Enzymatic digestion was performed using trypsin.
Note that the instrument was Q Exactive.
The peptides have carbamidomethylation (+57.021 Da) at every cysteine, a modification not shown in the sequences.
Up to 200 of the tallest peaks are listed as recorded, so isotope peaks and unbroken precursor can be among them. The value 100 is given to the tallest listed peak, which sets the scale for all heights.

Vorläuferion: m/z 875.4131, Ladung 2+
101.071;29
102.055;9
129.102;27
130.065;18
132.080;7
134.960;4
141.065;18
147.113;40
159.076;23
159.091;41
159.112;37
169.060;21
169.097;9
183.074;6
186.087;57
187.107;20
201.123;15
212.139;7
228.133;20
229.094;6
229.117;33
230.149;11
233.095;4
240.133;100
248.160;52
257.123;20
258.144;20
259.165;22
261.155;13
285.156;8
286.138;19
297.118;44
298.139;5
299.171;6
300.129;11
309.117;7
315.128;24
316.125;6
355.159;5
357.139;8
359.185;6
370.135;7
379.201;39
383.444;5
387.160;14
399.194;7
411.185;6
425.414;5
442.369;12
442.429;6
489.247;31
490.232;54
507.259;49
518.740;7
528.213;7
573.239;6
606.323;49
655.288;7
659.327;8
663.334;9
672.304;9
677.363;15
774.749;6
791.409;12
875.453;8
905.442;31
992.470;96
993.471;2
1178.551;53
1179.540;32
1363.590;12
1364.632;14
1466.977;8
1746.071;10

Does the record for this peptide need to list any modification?
The answer is no.

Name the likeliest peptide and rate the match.
  ASVEGQWSNNAVQMTK	99%

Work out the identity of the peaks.
147.113 → y1
248.160 → y2
379.201 → y3
507.259 → y4
606.323 → y5
677.363 → y6
791.409 → y7
905.442 → y8
992.470 → y9
1178.551 → y10
159.076 → b2
258.144 → b3
129.102 → y1-H2O
489.247 → y4-H2O
490.232 → y4-NH3
141.065 → b2-H2O
240.133 → b3-H2O
230.149 → a3
159.112 → int(SV-CO)
169.097 → int(SV-H2O)
186.087 → int(GQ)
187.107 → int(SV)
201.123 → int(VE-CO)
228.133 → int(VQ)
229.094 → int(NN)
229.117 → int(VE)
233.095 → int(MT)
285.156 → int(NAV)
286.138 → int(VEG)
297.118 → int(EGQ-H2O)
299.171 → int(AVQ)
300.129 → int(NNA)
315.128 → int(EGQ)
316.125 → int(SNN)
387.160 → int(SNNA)
101.071 → immonium Q
102.055 → immonium E
159.091 → immonium W
993.471 → y9+i

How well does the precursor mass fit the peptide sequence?
Taking 875.4149 as the calculated m/z, the error equals -2.0 ppm.

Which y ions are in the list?
y1, y2, y3, y4, y5, y6, y7, y8, y9 and y10.

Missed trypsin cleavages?
No missed cleavages.

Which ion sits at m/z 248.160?
Peak m/z 248.160 -> y2: the last 2 residues (TK), charge 1+.